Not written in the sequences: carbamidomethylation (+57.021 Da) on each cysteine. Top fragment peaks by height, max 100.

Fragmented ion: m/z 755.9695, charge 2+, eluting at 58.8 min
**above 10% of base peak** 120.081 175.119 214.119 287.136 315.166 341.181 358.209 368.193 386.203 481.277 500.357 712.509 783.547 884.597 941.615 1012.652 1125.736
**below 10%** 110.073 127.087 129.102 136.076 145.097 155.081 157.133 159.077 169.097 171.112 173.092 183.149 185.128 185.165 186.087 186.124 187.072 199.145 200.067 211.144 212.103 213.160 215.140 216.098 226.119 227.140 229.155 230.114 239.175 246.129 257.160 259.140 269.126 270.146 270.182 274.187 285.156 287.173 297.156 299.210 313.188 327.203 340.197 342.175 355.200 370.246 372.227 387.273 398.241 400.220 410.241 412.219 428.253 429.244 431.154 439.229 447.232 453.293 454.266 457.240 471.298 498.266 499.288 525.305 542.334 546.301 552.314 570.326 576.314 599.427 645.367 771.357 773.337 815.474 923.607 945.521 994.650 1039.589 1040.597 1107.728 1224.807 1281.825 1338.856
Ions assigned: 175.119 y1; 274.187 y2; 387.273 y3; 500.357 y4; 599.427 y5; 712.509 y6; 783.547 y7; 884.597 y8; 941.615 y9; 1012.652 y10; 1125.736 y11; 1224.807 y12; 1281.825 y13; 1338.856 y14; 173.092 b2; 230.114 b3; 287.136 b4; 386.203 b5; 499.288 b6; 570.326 b7; 257.160 y2-NH3; 370.246 y3-NH3; 923.607 y9-H2O; 994.650 y10-H2O; 1107.728 y11-H2O; 155.081 b2-H2O; 212.103 b3-H2O; 269.126 b4-H2O; 368.193 b5-H2O; 481.277 b6-H2O; 552.314 b7-H2O; 145.097 a2; 259.140 a4; 358.209 a5; 542.334 a7; 157.133 int. LA-CO; 159.077 int. TG; 185.128 int. LA; 185.165 int. VL-CO; 213.160 int. VL; 214.119 int. GGV; 216.098 int. TGG; 270.182 int. GVL; 315.166 int. TGGV; 327.203 int. GGVL
Top hit: ATGGVLAGTALVLLVR [99%]
Mods: none; Theoretical neutral mass: 1509.9243 Da; Precursor error: +0.1 ppm; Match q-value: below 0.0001; From protein: Uncharacterized protein (FRAAL0364, Q0RTQ8); Neutral mass: 1509.924 Da; Order not shown by the fragments: A1-T2

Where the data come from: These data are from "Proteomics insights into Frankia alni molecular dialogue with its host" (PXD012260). The analysed material came from Frankia alni ACN14a. The sample: strain: ACN14a. Cleavage enzyme: trypsin. The instrument was Q Exactive.